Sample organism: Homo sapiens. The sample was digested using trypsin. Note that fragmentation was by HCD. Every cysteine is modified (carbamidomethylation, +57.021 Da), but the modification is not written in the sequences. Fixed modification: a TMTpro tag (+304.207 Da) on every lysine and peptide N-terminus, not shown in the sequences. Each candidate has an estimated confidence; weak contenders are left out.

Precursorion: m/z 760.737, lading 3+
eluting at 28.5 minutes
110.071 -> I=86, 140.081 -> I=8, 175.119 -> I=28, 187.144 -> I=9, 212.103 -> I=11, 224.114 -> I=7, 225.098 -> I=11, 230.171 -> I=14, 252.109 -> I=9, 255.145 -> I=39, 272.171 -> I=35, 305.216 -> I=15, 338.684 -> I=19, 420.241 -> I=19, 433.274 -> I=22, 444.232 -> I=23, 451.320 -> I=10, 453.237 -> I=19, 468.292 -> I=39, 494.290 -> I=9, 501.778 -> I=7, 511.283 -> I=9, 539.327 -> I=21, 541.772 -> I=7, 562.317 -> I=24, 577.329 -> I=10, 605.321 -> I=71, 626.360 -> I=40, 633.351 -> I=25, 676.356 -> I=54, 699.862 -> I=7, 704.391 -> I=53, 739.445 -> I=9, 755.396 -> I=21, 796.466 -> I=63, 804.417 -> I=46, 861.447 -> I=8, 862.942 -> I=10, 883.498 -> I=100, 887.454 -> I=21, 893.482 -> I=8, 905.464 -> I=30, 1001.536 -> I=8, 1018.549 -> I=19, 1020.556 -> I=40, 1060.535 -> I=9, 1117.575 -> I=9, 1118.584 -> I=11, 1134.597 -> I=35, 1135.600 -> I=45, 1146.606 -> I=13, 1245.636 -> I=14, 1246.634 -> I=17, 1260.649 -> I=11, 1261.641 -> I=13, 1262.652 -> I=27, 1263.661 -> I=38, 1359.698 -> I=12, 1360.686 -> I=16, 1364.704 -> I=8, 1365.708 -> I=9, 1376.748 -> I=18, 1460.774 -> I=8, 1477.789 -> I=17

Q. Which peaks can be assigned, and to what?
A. 175.119 y1; 272.171 y2; 468.292 y4; 539.327 y5; 626.360 y6; 739.445 y7; 796.466 y8; 883.498 y9; 1020.556 y10; 1134.597 y11; 1262.652 y12; 420.241 b1; 605.321 b3; 676.356 b4; 804.417 b5; 905.464 b6; 1018.549 b7; 1146.606 b8; 1260.649 b9; 255.145 y2-NH3; 501.778 y10-H2O(2+); 1117.575 y11-NH3; 1245.636 y12-NH3; 887.454 b6-H2O; 577.329 a3; 224.114 int(NH-CO); 225.098 int(HS); 252.109 int(NH); 110.071 imm H; 305.216 intact tag; 1118.584 y11-NH3+i; 1135.600 y11+i; 1246.634 y12-NH3+i; 1263.661 y12+i

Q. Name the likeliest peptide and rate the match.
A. DGQAQTLQNHSGLSAPVPR
Conf.: 0.99

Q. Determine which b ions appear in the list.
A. b1, b3, b4, b5, b6, b7, b8 and b9.

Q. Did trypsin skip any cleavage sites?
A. Missed cleavages: none.